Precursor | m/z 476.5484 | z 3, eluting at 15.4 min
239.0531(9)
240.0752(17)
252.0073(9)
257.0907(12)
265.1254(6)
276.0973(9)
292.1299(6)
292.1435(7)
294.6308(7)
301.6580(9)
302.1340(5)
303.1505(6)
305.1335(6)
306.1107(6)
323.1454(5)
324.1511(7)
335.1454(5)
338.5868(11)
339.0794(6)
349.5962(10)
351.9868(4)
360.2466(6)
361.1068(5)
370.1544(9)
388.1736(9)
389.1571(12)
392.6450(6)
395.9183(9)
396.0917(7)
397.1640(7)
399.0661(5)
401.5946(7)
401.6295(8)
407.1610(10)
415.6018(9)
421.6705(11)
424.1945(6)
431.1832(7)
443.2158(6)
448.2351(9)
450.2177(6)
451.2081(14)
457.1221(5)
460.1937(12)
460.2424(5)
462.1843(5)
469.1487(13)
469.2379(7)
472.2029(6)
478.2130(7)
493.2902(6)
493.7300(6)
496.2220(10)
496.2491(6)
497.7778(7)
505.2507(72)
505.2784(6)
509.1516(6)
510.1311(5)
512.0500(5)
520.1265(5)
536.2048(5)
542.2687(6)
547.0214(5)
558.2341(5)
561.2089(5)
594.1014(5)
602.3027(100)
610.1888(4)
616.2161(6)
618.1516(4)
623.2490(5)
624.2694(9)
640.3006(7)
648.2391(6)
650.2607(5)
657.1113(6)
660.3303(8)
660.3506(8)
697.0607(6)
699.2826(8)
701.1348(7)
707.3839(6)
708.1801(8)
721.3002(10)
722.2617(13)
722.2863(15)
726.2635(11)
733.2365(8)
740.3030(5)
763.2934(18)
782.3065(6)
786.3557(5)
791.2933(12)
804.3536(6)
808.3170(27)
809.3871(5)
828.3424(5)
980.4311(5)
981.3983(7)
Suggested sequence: QGHTAEDSPGLC(cam)R (99%)
Molecular formula: C56H90N20O22S | Calculated mass: 1426.6259 Da | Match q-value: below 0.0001 | Protein: Pyrazinamidase/nicotinamidase (CCNA_01228, A0A0H3C612) | Taxon: Caulobacter vibrioides | Observed mass: 1426.623 Da | Order taken from the database: Q1-H3, A5-E6, C12-R13
Ion assignments:
335.1454	y2
448.2351	y3
505.2507	y4
602.3027	y5
301.6580	y5(2+)
804.3536	y7
323.1454	b3
424.1945	b4
624.2694	b6
370.1544	b7(2+)
786.3557	y7-H2O
493.7300	y9-H2O(2+)
305.1335	b3-H2O
407.1610	b4-NH3
478.2130	b5-NH3
721.3002	b7-H2O
722.2863	b7-NH3
808.3170	b8-H2O
302.1340	int TAE

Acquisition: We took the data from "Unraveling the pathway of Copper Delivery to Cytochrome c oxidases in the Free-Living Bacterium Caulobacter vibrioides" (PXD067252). organism=Caulobacter vibrioides NA1000. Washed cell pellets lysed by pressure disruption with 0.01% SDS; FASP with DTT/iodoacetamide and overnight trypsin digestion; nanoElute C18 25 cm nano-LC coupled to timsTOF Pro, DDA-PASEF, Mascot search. The sample: strain: NA1000; material: whole cells. Protease used: trypsin. Measurements were performed with timsTOF Pro as the instrument.